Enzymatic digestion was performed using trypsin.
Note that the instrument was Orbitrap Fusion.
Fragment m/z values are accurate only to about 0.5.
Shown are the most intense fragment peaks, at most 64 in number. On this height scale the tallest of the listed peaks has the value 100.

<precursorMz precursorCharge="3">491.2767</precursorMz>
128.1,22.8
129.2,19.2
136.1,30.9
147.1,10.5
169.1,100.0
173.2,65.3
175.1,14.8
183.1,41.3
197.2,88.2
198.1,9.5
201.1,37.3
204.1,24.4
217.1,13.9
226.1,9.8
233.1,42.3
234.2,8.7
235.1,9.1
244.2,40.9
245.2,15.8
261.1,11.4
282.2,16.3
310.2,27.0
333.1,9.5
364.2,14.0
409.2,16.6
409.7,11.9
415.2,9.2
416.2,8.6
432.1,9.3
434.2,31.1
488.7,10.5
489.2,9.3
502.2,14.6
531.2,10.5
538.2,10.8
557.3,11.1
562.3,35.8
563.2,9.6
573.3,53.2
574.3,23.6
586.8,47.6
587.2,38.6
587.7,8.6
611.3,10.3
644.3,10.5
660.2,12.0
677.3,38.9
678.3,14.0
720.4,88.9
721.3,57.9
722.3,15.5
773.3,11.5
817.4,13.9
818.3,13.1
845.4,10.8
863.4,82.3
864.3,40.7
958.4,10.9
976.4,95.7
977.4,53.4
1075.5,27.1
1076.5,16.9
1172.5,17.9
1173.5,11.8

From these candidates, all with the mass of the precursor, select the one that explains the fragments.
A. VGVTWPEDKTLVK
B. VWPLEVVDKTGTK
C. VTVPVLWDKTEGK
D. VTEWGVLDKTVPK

Best fit: C

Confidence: high, 99%
Fragment assignments: y1 at 147.1, a2 at 173.2, b2-H2O at 183.1, b2 at 201.1, y2 at 204.1, b3-H2O at 282.2, y3 at 333.1, y7 2+ at 432.1, y4 at 434.2, y8 2+ at 488.7, y9 2+ at 538.2, y5 at 562.3, y5 isotope at 563.2, y10 2+ at 586.8, y6-NH3 at 660.2, y6 at 677.3, y6 isotope at 678.3, y7-H2O at 845.4, y7 at 863.4, y7 isotope at 864.3, y8 at 976.4, y8 isotope at 977.4, y9 at 1075.5, y9 isotope at 1076.5, y10 at 1172.5, y10 isotope at 1173.5